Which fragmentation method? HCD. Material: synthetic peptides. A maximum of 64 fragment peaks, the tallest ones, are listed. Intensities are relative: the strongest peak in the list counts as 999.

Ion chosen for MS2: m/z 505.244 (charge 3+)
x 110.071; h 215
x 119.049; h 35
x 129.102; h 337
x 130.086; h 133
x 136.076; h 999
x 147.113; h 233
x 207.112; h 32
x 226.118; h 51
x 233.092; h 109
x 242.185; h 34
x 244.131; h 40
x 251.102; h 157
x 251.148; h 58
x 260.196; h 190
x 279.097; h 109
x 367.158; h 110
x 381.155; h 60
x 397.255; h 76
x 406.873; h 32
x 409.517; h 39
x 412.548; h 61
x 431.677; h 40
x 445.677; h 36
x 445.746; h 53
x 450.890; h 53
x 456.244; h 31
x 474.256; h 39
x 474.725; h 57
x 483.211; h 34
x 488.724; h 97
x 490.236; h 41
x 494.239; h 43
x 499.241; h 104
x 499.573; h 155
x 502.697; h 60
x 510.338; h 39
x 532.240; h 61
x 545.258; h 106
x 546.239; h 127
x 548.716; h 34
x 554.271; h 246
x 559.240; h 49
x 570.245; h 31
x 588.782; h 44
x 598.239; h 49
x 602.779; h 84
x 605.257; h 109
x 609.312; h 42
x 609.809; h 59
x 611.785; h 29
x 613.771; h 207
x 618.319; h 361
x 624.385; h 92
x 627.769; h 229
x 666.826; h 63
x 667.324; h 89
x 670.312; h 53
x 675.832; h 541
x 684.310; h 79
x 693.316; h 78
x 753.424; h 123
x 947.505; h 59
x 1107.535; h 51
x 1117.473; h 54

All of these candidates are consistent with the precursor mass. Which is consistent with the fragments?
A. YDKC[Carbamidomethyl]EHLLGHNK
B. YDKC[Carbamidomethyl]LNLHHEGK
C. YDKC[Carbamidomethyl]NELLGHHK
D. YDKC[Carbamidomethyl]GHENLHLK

Final answer: D, YDKC[Carbamidomethyl]GHENLHLK. b and y ions with a match: 9 for A, 9 for B, 9 for C and 21 for D.

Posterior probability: 99%
Annotation: 110.071 is Imm-H, 129.102 is y1-H2O, 130.086 is y1-NH3, 136.076 is Imm-Y, 147.113 is y1, 242.185 is y2-H2O, 244.131 is int. DK, 251.102 is a2, 251.148 is int. LH, 260.196 is y2, 279.097 is b2, 381.155 is b6^2+, 397.255 is y3, 412.548 is y10^3+, 445.677 is b7^2+, 445.746 is y7^2+, 450.890 is y11^3+, 474.256 is y8^2+, 483.211 is int. KC[Carbamidomethyl]GH, 494.239 is int. HENL, 499.241 is prec-H2O^3+, 499.573 is prec-NH3^3+, 502.697 is b8^2+, 510.338 is y4, 554.271 is y9^2+, 559.240 is b9^2+, 609.312 is y10-H2O^2+, 609.809 is y10-NH3^2+, 618.319 is y10^2+, 624.385 is y5, 627.769 is b10^2+, 666.826 is y11-H2O^2+, 667.324 is y11-NH3^2+, 675.832 is y11^2+, 684.310 is b11^2+, 753.424 is y6, 947.505 is y8, 1107.535 is y9, 1117.473 is b9